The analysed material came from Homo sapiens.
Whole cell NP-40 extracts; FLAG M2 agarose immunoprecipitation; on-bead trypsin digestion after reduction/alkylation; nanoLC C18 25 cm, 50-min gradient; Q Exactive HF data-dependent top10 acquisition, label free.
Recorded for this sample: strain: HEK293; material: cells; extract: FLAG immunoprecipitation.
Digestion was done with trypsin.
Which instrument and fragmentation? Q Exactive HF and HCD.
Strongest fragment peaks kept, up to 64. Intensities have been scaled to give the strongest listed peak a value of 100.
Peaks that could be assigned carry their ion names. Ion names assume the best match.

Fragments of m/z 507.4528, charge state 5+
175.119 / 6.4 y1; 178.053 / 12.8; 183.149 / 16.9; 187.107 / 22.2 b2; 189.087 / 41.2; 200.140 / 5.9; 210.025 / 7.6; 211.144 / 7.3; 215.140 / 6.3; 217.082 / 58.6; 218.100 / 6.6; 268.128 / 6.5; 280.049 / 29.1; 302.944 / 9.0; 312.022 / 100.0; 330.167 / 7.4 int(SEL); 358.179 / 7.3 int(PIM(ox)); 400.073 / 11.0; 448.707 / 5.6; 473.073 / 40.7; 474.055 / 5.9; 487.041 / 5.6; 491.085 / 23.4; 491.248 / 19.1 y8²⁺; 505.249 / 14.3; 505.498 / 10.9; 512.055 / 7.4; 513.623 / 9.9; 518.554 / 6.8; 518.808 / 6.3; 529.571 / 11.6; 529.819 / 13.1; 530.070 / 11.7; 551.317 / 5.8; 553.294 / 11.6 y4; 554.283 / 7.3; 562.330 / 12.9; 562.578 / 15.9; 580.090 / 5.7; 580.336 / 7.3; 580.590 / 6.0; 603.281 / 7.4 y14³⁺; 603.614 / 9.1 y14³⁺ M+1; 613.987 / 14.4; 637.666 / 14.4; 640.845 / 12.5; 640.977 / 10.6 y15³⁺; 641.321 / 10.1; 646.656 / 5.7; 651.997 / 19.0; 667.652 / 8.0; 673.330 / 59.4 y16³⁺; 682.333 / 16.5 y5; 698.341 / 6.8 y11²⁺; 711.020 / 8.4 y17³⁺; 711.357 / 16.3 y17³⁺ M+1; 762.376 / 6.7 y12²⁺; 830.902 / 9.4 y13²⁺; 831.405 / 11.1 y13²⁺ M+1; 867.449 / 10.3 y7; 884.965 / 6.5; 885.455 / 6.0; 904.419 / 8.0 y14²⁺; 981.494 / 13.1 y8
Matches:
  SVSELPIM(ox)HQDWLNGKEFKCR | 98%
Formula: C111H173N31O33S2; Theoretical neutral mass: 2532.2253 Da; Precursor mass error: +0.9 ppm; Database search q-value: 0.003; Order taken from the database: S1-V2, S3-E4, D11-L13, G15-K16, F18-C20